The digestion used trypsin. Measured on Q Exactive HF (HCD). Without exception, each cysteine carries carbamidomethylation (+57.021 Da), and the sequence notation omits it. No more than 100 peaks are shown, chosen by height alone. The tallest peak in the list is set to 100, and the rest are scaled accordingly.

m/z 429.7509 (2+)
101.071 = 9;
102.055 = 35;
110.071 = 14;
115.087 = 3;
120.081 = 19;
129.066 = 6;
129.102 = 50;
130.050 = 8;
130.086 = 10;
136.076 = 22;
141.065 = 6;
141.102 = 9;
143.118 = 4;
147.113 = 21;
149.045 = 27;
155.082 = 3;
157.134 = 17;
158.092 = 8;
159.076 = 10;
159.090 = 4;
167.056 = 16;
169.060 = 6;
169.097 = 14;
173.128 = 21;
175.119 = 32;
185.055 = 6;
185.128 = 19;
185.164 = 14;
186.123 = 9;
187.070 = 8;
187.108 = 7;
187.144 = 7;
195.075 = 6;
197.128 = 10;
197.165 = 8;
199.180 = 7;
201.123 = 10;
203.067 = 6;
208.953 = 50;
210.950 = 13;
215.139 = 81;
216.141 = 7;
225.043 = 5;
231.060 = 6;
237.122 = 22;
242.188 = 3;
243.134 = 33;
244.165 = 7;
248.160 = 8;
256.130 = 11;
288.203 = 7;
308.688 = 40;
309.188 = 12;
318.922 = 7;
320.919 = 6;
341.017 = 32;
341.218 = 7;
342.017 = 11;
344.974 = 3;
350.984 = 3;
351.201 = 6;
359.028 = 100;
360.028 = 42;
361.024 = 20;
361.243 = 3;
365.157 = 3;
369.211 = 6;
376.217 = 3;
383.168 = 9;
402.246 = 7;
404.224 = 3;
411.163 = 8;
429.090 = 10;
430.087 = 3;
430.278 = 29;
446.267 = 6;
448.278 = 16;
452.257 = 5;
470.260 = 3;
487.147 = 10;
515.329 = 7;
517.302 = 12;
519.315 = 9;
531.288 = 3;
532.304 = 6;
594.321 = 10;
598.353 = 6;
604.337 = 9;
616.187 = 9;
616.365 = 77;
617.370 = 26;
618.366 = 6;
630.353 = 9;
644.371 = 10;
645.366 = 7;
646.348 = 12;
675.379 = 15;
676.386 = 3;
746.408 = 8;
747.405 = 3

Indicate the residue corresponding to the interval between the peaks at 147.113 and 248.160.
Gap: 101.047 | Match: threonine (T) | Residue mass: 101.048

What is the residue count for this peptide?
Peptide length = 8 residues.

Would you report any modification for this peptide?
No reportable modification.

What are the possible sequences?
IEPASLTK
Match probability: 0.99
Also possible: -

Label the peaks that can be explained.
mz,ion
102.055,imm E
129.102,y1-H2O
130.086,y1-NH3
147.113,y1
215.139,a2
216.141,a2 13C
243.134,b2
248.160,y2
256.130,int(PAS)
308.688,y6++
309.188,y6++ 13C
361.243,y3
369.211,int(PASL)
448.278,y4
470.260,int(PASLT)
519.315,y5
598.353,y6-H2O
616.365,y6
617.370,y6 13C

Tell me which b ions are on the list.
b2.

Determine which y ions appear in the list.
y1, y2, y3, y4, y5 and y6.

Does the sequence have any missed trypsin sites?
None were missed.